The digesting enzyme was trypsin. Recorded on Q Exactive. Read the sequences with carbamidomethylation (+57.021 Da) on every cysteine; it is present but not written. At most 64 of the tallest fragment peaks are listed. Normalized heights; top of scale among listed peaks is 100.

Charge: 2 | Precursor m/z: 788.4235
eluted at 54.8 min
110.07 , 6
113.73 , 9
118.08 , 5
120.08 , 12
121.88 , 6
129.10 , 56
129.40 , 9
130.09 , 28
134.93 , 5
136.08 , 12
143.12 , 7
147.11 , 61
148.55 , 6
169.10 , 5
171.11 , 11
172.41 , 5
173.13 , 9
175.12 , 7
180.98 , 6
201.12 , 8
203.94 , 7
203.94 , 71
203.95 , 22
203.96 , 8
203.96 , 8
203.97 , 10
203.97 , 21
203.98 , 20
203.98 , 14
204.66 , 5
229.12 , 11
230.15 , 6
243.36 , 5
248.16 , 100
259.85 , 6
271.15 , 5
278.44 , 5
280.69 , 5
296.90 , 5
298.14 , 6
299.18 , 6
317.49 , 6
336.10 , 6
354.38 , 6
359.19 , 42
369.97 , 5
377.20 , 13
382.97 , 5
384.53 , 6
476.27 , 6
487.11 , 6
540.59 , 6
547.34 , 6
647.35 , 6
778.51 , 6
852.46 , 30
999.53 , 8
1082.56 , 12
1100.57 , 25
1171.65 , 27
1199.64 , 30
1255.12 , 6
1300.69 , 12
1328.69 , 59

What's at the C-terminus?
Lysine, written K.

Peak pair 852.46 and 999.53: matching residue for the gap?
The observed gap, 147.07, agrees with the residue mass of phenylalanine (F), 147.07.

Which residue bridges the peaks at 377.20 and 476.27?
A gap of 99.07 fits valine (V), residue mass 99.07.

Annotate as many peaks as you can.
147.11 y1 +K | 248.16 y2 +T | 377.20 y3 +E | 476.27 y4 +V | 171.11 b2 +GL | 852.46 b8 | 999.53 b9 +F | 1100.57 b10 +T | 1199.64 b11 +V | 1328.69 b12 +E | 129.10 y1-H2O | 130.09 y1-NH3 | 230.15 y2-H2O | 359.19 y3-H2O | 1082.56 b10-H2O | 143.12 a2 | 1171.65 a11 | 1300.69 a12 | 169.10 int(PA) | 173.13 int(TV-CO) | 201.12 int(TV) | 229.12 int(VE) | 298.14 int(PAE) | 120.08 Imm-F

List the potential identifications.
#1 GLVERPAEFTVETK (0.99)